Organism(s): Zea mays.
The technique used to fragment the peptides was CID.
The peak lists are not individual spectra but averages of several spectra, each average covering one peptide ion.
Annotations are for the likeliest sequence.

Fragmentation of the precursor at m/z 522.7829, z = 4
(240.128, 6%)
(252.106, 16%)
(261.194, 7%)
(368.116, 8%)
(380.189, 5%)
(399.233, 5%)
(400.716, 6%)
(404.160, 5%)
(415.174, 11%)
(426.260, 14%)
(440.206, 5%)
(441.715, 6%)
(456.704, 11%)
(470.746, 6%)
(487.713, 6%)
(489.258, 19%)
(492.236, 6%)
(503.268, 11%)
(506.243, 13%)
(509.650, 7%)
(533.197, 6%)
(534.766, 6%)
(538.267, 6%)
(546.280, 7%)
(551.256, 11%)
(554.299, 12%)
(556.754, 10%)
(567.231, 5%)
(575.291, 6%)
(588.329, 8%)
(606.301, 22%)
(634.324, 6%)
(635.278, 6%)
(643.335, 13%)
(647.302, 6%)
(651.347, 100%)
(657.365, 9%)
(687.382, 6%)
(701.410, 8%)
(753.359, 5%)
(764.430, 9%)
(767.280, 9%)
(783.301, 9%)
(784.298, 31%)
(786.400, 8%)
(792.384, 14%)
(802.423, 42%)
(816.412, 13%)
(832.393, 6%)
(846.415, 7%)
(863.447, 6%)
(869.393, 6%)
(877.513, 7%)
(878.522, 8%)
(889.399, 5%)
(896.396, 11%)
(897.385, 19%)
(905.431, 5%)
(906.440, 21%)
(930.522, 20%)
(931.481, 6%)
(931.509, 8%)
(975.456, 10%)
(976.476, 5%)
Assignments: 380.189 (internal-EHI) | 404.160 (internal-HEH) | 554.299 (y4) | 556.754 (b10^2) | 606.301 (b11^2) | 634.324 (y5-NH3) | 651.347 (y5) | 764.430 (y6) | 846.415 (b8) | 877.513 (y7) | 878.522 (y7+i) | 975.456 (b9) | 976.476 (b9+i)
Call: LSHANVSHEHVIIPEHIR
Assignment confidence: 90%
Other possibilities: none
Modified residues: none | Bond coverage: 7 of 17